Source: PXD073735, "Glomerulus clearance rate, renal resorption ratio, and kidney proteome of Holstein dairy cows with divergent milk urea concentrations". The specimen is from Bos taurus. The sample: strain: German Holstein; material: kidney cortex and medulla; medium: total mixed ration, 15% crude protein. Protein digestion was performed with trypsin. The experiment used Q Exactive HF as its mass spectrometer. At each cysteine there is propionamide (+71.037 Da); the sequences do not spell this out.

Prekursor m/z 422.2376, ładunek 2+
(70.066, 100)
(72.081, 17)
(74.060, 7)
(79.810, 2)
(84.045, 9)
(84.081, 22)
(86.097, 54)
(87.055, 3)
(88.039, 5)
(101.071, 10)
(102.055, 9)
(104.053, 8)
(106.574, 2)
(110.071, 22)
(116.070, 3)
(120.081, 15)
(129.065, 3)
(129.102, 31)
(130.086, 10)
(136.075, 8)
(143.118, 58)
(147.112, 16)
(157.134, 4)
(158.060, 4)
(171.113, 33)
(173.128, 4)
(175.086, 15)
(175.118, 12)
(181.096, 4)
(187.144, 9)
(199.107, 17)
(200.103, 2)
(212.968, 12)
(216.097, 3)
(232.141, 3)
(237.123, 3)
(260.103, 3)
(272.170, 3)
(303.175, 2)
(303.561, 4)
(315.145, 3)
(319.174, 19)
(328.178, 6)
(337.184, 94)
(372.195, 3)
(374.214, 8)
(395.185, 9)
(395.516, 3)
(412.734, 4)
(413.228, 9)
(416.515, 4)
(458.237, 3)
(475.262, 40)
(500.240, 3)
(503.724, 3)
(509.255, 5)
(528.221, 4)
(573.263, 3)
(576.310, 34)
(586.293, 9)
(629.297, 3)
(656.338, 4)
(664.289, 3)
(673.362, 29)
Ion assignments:
175.118	y1 +R
303.175	y2 +Q
374.214	y3 +A
475.262	y4 +T
576.310	y5 +T
673.362	y6 +P
337.184	y6^2+
171.113	b2 +GL
458.237	y4-NH3
656.338	y6-NH3
328.178	y6-H2O^2+
143.118	a2
413.228	prec-H2O^2+
181.096	int(PT-H2O)
199.107	int(PT)
200.103	int(AQ)
70.066	P immonium
74.060	T immonium
84.045	Q-NH3 immonium
86.097	L/I immonium
101.071	Q immonium
ID: GLPTTAQR (99%)
Mods: none
Share of listed intensity explained: 63%
Backbone bonds with an ion: 6 of 7
Protein match: Polyadenylate-binding protein (PABPC4, F6RN21)
Position in protein: 476-483
Taxon: Bos taurus
Precursor neutral mass: 842.461 Da
Order not fixed by the main ion series: G1-L2